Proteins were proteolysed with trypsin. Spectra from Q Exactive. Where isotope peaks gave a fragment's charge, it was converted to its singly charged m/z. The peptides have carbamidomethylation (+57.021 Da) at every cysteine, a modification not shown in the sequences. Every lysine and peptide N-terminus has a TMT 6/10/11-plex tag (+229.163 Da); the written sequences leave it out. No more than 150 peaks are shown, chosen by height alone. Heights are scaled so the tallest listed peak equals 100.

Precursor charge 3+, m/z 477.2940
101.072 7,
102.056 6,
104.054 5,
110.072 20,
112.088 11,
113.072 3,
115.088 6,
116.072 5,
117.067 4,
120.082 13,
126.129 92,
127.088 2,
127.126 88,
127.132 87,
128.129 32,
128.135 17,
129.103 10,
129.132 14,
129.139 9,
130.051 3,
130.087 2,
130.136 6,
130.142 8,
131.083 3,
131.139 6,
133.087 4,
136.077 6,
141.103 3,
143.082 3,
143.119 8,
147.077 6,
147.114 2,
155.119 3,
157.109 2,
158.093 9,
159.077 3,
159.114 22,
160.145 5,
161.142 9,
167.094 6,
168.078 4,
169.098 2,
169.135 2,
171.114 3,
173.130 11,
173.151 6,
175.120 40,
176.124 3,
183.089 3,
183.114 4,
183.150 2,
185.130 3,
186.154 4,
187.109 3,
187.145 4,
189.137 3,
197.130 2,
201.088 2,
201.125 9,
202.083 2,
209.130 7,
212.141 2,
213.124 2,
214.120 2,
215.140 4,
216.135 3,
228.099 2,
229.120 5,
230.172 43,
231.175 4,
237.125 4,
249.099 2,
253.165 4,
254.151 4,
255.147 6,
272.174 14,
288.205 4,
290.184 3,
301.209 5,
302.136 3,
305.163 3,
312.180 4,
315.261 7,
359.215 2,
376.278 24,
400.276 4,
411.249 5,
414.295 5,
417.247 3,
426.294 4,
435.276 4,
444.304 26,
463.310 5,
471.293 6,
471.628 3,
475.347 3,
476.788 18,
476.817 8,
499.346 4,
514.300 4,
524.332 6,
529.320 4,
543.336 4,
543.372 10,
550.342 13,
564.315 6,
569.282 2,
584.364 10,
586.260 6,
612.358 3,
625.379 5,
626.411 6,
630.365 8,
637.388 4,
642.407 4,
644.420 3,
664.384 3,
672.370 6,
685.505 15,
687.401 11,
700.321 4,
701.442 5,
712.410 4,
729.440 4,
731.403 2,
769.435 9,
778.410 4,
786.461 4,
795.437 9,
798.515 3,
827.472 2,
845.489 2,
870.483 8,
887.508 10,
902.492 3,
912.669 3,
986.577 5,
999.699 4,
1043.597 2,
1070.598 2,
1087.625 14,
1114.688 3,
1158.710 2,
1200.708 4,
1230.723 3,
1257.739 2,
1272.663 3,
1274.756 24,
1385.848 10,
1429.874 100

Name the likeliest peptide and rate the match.
* ITVTGSTLRPR (0.99)

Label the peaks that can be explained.
imm R-NH3 (112.088) | tag reporter (126.129) | tag reporter (127.126) | tag reporter (127.132) | tag reporter (128.129) | tag reporter (128.135) | tag reporter (129.132) | tag reporter (129.139) | tag reporter (130.136) | tag reporter (130.142) | tag reporter (131.139) | y1-H2O (157.109) | y1-NH3 (158.093) | y1 (175.120) | y1 isotope (176.124) | intact tag (230.172) | intact tag isotope (231.175) | y2-NH3 (255.147) | y2 (272.174) | a1 (315.261) | y3-NH3 (411.249) | b2-H2O (426.294) | b2 (444.304) | prec-H2O^3 (471.293) | prec-H2O^3 isotope (471.628) | y4-NH3 (524.332) | b3 (543.372) | y5-NH3 (625.379) | b4-H2O (626.411) | y5 (642.407) | b4 (644.420) | b5 (701.442) | y6-NH3 (712.410) | y6 (729.440) | y7-NH3 (769.435) | y7 (786.461) | y8-NH3 (870.483) | y8 (887.508) | y9 (986.577) | y10-NH3 (1070.598) | y10 (1087.625) | b9 (1158.710) | prec (1429.874)

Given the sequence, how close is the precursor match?
Error -1.0 ppm vs. calculated m/z 477.2945.

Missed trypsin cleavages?
The peptide contains none.